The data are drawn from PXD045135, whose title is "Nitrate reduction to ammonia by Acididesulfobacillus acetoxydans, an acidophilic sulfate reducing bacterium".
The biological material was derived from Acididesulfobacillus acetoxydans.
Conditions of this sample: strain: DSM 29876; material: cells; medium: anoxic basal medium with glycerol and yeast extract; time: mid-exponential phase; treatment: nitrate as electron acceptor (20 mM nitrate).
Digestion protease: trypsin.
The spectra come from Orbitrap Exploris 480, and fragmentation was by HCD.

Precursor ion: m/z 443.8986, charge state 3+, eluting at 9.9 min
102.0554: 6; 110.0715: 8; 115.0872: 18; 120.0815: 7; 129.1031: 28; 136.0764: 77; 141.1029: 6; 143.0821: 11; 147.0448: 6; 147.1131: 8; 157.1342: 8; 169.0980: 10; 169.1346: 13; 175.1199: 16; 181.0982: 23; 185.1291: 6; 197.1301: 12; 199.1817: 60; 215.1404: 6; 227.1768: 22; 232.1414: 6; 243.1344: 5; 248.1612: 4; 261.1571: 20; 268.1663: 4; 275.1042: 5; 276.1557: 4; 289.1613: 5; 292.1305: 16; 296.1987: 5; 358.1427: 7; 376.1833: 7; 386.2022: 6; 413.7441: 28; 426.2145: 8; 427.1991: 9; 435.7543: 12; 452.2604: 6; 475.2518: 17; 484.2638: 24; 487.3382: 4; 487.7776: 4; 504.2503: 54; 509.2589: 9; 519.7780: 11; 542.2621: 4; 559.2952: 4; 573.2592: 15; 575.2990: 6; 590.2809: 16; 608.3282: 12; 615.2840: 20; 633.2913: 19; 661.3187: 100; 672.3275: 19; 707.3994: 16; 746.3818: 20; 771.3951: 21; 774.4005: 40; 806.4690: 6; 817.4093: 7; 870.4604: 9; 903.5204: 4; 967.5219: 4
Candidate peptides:
- YQAPVVVM[+15.9949]HNR - 99%
Calculated mass: 1328.6659 Da
Precursor mass error: +6.0 ppm
Taxon: Acididesulfobacillus acetoxydans
Measured neutral mass: 1328.674 Da
Fragment ions:
102.0554: 6 "?"; 110.0715: 8 "imm. H"; 115.0872: 18 "?"; 120.0815: 7 "?"; 129.1031: 28 "?"; 136.0764: 77 "imm. Y"; 141.1029: 6 "?"; 143.0821: 11 "?"; 147.0448: 6 "?"; 147.1131: 8 "?"; 157.1342: 8 "?"; 169.0980: 10 "?"; 169.1346: 13 "?"; 175.1199: 16 "y1"; 181.0982: 23 "?"; 185.1291: 6 "?"; 197.1301: 12 "?"; 199.1817: 60 "?"; 215.1404: 6 "?"; 227.1768: 22 "?"; 232.1414: 6 "?"; 243.1344: 5 "?"; 248.1612: 4 "?"; 261.1571: 20 "?"; 268.1663: 4 "APV internal"; 275.1042: 5 "b2-NH3"; 276.1557: 4 "?"; 289.1613: 5 "y2"; 292.1305: 16 "b2"; 296.1987: 5 "PVV internal"; 358.1427: 7 "?"; 376.1833: 7 "?"; 386.2022: 6 "y6 2+"; 413.7441: 28 "?"; 426.2145: 8 "?"; 427.1991: 9 "?"; 435.7543: 12 "?"; 452.2604: 6 "y8-CH4SO 2+"; 475.2518: 17 "?"; 484.2638: 24 "y8 2+"; 487.3382: 4 "?"; 487.7776: 4 "?"; 504.2503: 54 "?"; 509.2589: 9 "y4-CH4SO"; 519.7780: 11 "y9 2+"; 542.2621: 4 "b5-NH3"; 559.2952: 4 "b5"; 573.2592: 15 "y4"; 575.2990: 6 "y10-NH3 2+"; 590.2809: 16 "?"; 608.3282: 12 "y5-CH4SO"; 615.2840: 20 "?"; 633.2913: 19 "?"; 661.3187: 100 "?"; 672.3275: 19 "y5"; 707.3994: 16 "y6-CH4SO"; 746.3818: 20 "?"; 771.3951: 21 "y6"; 774.4005: 40 "?"; 806.4690: 6 "y7-CH4SO"; 817.4093: 7 "?"; 870.4604: 9 "y7"; 903.5204: 4 "y8-CH4SO"; 967.5219: 4 "y8"